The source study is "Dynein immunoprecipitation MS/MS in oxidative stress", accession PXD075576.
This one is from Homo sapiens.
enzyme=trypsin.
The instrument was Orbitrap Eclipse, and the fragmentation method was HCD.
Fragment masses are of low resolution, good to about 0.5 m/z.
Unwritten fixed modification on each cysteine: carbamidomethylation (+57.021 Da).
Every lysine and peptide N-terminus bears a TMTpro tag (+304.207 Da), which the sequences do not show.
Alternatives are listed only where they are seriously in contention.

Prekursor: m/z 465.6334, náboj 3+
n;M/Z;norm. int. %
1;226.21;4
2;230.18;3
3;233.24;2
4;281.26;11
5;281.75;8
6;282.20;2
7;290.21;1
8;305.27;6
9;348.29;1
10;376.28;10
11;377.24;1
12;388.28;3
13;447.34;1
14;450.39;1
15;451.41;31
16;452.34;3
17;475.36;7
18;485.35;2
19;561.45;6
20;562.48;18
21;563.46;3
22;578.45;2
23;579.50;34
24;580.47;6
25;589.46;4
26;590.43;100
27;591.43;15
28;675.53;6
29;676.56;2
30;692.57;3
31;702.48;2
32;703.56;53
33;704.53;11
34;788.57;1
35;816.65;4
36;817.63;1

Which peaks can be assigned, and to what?
y1 = 451.41, y1²⁺ = 226.21, y2 = 579.50, y3 = 692.57, b1 = 376.28, b2 = 475.36, b3 = 590.43, b4 = 703.56, b5 = 816.65, y2-H2O = 561.45, y2-H2O²⁺ = 281.26, a3 or y2-NH3 = 562.48, b1 M+1 = 377.24, y1 M+1 = 452.34, y2 M+1 = 580.47, b3 M+1 = 591.43, b4 M+1 = 704.53, b5 M+1 = 817.63

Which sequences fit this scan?
AVDLIQK
Reliability: 99%

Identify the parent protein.
Complement C4-A (C4A, P0C0L4), residues 1045 to 1051 (not unique: other genes encoding it, 2).